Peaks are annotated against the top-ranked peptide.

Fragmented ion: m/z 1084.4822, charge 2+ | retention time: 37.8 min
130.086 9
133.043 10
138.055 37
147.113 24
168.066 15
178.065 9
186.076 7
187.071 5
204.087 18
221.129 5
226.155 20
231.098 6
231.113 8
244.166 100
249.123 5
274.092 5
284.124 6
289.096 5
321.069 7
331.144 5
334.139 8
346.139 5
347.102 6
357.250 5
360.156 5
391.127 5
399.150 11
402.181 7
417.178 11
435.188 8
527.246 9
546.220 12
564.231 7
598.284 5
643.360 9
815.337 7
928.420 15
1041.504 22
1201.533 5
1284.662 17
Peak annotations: [(130.09, "y1-17"), (133.04, "immonium C(cam)"), (147.11, "y1"), (187.07, "b2"), (221.13, "int FT-28"), (226.16, "y2-18"), (231.10, "int TE"), (231.11, "int FT-18"), (244.17, "y2"), (249.12, "int FT"), (284.12, "int PAD"), (289.10, "int AGC(cam)"), (321.07, "int C(cam)C(cam)"), (331.14, "int GC(cam)L"), (334.14, "b3"), (357.25, "y3"), (391.13, "int TEC(cam)"), (399.15, "int PADD"), (402.18, "int AGC(cam)L"), (417.18, "b4-18"), (435.19, "b4"), (527.25, "int PADDK"), (546.22, "b5-18"), (564.23, "b5"), (598.28, "int PADDKA"), (1284.66, "y12")]
Call: ADFTEC(cam)C(cam)PADDKAGC(cam)LIPK - 0.90
PTMs: carbamidomethylation on C6, carbamidomethylation on C7 and carbamidomethylation on C15
Formula: C90H142N24O32S3
Intensity explained: 66%
Bonds covered: 8 of 18
From protein: Albumin (ALB, A0A3Q2I2E9)

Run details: Species of origin: Equus caballus. Sample details: material: synovial fluid; health: osteochondrosis; extract: ProteoMiner low-abundance protein enrichment, on-bead tryptic digest. Protease used: trypsin. Acquired on Q Exactive.